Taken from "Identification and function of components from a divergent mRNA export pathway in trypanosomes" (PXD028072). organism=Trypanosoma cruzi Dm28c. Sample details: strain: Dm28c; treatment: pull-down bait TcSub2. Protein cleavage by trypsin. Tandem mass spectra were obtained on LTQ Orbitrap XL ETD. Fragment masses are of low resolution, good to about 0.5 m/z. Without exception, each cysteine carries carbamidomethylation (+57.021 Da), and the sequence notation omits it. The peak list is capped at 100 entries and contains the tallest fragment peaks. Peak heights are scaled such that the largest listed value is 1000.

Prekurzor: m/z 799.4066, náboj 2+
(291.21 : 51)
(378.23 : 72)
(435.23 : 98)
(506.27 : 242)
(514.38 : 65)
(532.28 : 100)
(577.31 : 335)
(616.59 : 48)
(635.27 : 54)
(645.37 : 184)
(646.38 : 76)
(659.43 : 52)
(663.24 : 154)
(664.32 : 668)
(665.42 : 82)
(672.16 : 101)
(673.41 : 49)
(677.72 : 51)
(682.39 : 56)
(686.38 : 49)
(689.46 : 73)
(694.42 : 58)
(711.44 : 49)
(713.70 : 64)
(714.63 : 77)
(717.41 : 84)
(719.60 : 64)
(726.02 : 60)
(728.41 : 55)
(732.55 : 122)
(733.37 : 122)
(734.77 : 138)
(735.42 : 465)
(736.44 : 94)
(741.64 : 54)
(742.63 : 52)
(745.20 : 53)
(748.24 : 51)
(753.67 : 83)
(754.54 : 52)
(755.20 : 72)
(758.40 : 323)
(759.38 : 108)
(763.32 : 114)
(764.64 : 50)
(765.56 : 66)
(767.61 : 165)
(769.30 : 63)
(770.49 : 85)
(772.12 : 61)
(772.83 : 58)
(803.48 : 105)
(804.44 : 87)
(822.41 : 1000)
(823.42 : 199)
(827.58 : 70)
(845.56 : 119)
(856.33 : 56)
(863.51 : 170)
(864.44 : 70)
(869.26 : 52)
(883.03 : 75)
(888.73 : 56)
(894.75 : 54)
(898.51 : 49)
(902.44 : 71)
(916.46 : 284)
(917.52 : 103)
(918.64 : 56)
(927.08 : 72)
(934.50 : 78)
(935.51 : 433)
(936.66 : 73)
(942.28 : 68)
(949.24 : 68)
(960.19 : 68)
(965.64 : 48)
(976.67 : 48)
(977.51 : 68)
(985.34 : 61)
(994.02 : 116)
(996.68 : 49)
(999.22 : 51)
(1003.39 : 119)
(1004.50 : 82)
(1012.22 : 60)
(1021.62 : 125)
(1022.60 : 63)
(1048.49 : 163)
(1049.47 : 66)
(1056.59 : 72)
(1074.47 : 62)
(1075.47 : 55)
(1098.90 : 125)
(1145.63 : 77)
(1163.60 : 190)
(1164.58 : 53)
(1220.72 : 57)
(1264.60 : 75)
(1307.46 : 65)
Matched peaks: y3 +SGK = 291.21 | y4 +S = 378.23 | y5 +G = 435.23 | y6 +A = 506.27 | y7 +A = 577.31 | y8 +S = 664.32 | y9 +A = 735.42 | y10 +S = 822.41 | y11 +L = 935.51 | y12 +L = 1048.49 | y14 +SE = 1264.60 | y15^2 +V = 682.39 | b6 = 663.24 | b8 +LS = 863.51 | b9 +A = 934.50 | b10 +S = 1021.62 | b12 +AA = 1163.60 | b13 +G = 1220.72 | y9-H2O = 717.41 | b5-H2O = 532.28 | b6-H2O = 645.37 | b7-H2O = 758.40 | b9-H2O = 916.46 | b11-H2O = 1074.47 | b12-H2O = 1145.63 | a6 = 635.27 | y8 iso1 = 665.42 | y9 iso1 = 736.44 | b7-H2O iso1 = 759.38 | y10 iso1 = 823.42 | b8 iso1 = 864.44 | y11 iso1 = 936.66 | b10 iso1 = 1022.60 | y12 iso1 = 1049.47 | b12 iso1 = 1164.58
Candidates:
1. SFVSELLSASAAGSSGK (0.99)
Formula: C68H112N18O26 | Precursor mass error: -0.5 ppm | Matched intensity: 58% | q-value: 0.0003 | Precursor neutral mass: 1596.799 Da | Order not fixed by the main ion series: S1-F2, S4-E5, S15-K17